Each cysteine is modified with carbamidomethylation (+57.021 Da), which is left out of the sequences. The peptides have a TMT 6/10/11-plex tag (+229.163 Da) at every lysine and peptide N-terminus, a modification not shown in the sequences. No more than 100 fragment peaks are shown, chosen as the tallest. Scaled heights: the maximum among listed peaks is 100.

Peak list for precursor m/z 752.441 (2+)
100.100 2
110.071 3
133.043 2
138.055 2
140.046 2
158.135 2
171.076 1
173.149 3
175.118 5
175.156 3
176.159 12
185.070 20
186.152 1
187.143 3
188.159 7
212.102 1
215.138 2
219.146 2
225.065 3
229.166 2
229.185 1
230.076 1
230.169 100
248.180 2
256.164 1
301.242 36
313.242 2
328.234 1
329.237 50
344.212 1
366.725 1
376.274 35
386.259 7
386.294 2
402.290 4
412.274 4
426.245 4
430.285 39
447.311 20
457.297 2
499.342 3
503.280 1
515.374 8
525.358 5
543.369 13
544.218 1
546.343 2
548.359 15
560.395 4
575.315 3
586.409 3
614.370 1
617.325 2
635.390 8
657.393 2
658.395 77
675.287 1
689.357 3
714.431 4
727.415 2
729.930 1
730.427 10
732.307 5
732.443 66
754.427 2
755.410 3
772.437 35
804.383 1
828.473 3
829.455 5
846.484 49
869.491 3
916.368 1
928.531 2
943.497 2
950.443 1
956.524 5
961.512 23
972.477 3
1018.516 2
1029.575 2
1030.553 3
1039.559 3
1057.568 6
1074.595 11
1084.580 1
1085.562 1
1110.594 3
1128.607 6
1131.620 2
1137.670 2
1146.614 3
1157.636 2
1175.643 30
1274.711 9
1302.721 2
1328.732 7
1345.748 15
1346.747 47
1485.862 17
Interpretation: VTIDNPSTAK
Confidence: very high, 99%
Competing matches: none
Monoisotopic mass: 1502.8710 Da
Matched intensity: 73%
Bonds covered: 9 of 9
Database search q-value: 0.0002
Precursor neutral mass: 1502.867 Da
Interpreted peaks:
m/z 187.14: internal-TI-CO
m/z 212.10: internal-NP
m/z 215.14: internal-TI
m/z 230.08: internal-DN
m/z 230.17: intact tag
m/z 301.24: a1
m/z 329.24: b1
m/z 366.73: y5(2+)
m/z 376.27: y1
m/z 402.29: a2
m/z 412.27: b2-H2O
m/z 430.29: b2
m/z 447.31: y2
m/z 515.37: a3
m/z 525.36: b3-H2O
m/z 543.37: b3
m/z 548.36: y3
m/z 635.39: y4
m/z 658.40: b4
m/z 714.43: y5-H2O
m/z 732.44: y5
m/z 754.43: b5-H2O
m/z 755.41: b5-NH3
m/z 772.44: b5
m/z 828.47: y6-H2O
m/z 829.46: y6-NH3
m/z 846.48: y6
m/z 869.49: b6
m/z 928.53: a7
m/z 943.50: y7-H2O
m/z 956.52: b7
m/z 961.51: y7
m/z 1029.58: a8
m/z 1039.56: b8-H2O
m/z 1057.57: b8
m/z 1074.60: y8
m/z 1110.59: b9-H2O
m/z 1128.61: b9
m/z 1157.64: y9-H2O
m/z 1175.64: y9

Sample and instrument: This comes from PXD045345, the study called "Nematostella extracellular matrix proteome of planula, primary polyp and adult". This one is from Nematostella vectensis. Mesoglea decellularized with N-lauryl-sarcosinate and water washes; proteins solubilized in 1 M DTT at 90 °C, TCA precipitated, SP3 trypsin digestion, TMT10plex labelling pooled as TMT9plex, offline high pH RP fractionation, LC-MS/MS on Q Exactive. Experimental condition: material: decellularized mesoglea (extracellular matrix). The protein sample was treated with trypsin for digestion. Run on Q Exactive.